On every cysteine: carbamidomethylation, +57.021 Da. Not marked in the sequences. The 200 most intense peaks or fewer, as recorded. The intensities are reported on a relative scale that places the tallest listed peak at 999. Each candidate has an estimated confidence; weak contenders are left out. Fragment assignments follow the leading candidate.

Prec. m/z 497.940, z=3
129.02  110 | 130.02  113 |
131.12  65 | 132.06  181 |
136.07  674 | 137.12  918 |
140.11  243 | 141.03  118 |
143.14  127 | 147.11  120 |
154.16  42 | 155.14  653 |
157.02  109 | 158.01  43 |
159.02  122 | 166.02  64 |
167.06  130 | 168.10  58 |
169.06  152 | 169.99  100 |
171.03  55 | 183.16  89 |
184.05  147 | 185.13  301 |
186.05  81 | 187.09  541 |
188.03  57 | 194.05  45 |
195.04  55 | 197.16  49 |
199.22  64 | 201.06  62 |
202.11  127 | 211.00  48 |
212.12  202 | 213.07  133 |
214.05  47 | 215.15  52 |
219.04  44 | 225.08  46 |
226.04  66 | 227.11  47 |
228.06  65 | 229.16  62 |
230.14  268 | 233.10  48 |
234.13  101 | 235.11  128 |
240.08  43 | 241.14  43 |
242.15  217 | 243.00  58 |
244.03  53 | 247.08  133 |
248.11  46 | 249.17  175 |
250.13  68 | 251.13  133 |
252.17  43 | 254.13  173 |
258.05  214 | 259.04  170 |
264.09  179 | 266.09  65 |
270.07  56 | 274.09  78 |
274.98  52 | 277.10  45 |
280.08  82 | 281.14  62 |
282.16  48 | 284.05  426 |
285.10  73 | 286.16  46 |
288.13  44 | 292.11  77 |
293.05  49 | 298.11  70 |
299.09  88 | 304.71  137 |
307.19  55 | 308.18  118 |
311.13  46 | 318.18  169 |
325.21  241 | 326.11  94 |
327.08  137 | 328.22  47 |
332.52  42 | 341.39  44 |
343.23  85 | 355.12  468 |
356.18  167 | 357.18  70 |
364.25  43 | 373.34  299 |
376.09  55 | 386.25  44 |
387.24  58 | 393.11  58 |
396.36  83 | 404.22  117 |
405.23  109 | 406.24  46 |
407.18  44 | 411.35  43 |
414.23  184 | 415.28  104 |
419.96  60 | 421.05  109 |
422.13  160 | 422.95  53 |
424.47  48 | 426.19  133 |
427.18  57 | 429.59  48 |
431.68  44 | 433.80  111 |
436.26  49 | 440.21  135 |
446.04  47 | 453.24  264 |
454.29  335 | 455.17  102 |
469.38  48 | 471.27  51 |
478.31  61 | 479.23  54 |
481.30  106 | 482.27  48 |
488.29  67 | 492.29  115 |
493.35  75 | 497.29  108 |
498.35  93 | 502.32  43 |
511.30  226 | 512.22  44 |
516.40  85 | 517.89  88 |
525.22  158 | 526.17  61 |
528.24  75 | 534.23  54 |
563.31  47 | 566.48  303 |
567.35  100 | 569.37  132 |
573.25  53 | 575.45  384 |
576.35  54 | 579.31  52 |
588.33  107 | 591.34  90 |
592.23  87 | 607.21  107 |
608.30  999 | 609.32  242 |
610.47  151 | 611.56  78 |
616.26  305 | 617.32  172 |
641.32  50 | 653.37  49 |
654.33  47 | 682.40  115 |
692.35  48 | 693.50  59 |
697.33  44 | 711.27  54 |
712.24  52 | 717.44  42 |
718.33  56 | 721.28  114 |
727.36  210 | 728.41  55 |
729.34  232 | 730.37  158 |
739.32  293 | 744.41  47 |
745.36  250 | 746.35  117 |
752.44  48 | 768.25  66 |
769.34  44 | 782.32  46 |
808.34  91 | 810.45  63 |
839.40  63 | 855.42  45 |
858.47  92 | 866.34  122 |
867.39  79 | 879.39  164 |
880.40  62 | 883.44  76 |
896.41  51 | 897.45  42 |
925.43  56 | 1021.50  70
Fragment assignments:
mz,ion
608.30,y6
137.12,y1-H2O
136.07,imm Y
155.14,y1
575.45,y10^2+
616.26,b5-H2O
566.48,y10-H2O^2+
373.34,y7^2+
230.14,b2
453.24,b4-H2O
745.36,y7
609.32,y6 isotope
325.21,y3
511.30,y5
212.12,b2-H2O
254.13,y2
304.71,y6^2+
440.21,y4
202.11,a2
308.18,y3-NH3
746.35,y7 isotope
682.40,y12^2+
858.47,y8
343.23,b3
1021.50,y9
471.27,b4
512.22,y5 isotope
Candidate: QTIQYIHPADAVK(+8), high
Mods: a heavy SILAC label on K13
Bonds covered: 12 of 12
Protein: RNA cytidine acetyltransferase (NAT10, Q9H0A0)
Protein's organism: Homo sapiens

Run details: Sample source (organism): Homo sapiens. Data were collected on Orbitrap Fusion. Fragments were measured at unit resolution, so match them within 0.5 m/z.